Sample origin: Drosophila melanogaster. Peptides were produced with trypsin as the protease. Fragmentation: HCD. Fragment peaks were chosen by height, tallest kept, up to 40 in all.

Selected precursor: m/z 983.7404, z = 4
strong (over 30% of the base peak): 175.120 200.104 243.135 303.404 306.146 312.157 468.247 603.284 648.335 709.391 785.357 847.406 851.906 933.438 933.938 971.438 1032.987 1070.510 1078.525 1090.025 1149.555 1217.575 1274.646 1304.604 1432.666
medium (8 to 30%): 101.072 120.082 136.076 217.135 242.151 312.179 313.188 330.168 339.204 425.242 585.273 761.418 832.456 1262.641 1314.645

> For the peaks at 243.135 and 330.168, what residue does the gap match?
With a residue mass of 87.032, serine (S) matches the gap of 87.033.

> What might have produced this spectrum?
LESLC(cam)PFPIQELQAQLAQYGNVQSFVWSQEEHR, probability 0.99

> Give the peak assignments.
175.120 y1 +R, 312.179 y2 +H, 785.357 y6, 971.438 y7 +W, 1070.510 y8 +V, 1217.575 y9 +F, 1304.604 y10 +S, 1432.666 y11 +Q, 851.906 y14^2 +GNV, 933.438 y15^2 +Y, 1032.987 y17^2 +AQ, 243.135 b2 +LE, 330.168 b3 +S, 603.284 b5 +LC(cam), 847.406 b7 +PF, 1314.645 b11, 312.157 b3-H2O, 425.242 b4-H2O, 585.273 b5-H2O, 200.104 int. QA, 242.151 int. IQ, 313.188 int. LQA, 339.204 int. PIQ, 468.247 int. PIQE, 709.391 int. PIQELQ, 101.072 immonium Q, 120.082 immonium F, 136.076 immonium Y, 933.938 y15^2+i

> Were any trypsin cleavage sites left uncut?
The peptide contains none.

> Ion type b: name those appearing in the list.
b2, b3, b5, b7 and b11.

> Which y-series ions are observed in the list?
y1, y2, y6, y7, y8, y9, y10, y11, y14, y15 and y17.